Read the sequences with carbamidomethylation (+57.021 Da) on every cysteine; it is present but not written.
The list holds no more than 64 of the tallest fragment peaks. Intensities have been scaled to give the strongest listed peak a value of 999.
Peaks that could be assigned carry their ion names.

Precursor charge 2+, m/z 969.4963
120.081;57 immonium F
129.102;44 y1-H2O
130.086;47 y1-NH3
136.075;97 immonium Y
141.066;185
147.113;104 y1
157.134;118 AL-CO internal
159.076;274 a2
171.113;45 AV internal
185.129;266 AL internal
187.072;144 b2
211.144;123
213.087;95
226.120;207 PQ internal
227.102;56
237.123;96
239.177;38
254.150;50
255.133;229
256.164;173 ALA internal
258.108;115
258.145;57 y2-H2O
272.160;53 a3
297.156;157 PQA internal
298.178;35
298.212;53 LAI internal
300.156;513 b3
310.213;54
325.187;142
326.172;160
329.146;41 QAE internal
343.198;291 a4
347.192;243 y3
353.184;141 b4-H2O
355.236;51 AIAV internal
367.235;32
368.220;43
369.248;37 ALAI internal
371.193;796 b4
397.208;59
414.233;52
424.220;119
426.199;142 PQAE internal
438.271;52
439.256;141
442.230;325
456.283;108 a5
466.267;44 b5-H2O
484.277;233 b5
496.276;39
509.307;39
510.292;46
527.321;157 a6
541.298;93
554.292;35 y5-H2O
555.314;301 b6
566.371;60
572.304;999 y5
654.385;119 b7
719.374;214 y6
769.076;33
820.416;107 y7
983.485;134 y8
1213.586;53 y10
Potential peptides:
- N(deam)ALAIAVATEYTFPQAEK (0.99)
Modified residues: deamidation on N1
Elemental formula: C88H136N20O29
Mass error: -0.1 ppm
Explained intensity: 73%
Bonds covered: 13 of 17
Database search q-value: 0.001
Neutral mass: 1936.978 Da
Order not shown by the fragments: N1-A2, T9-E10, P14-Q15, A16-E17

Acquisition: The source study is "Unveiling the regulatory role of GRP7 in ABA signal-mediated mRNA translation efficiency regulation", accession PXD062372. The origin of the sample is Arabidopsis thaliana. Sample conditions: material: seedlings, 3 days old; strain: Col-0; genotype: pACTIN2::FLAG-eL18y transgenic; extract: anti-FLAG immunoprecipitate; method: in-gel digest, nanoLC-MS/MS Q Exactive. Proteins were digested with trypsin. Ions fragmented via HCD.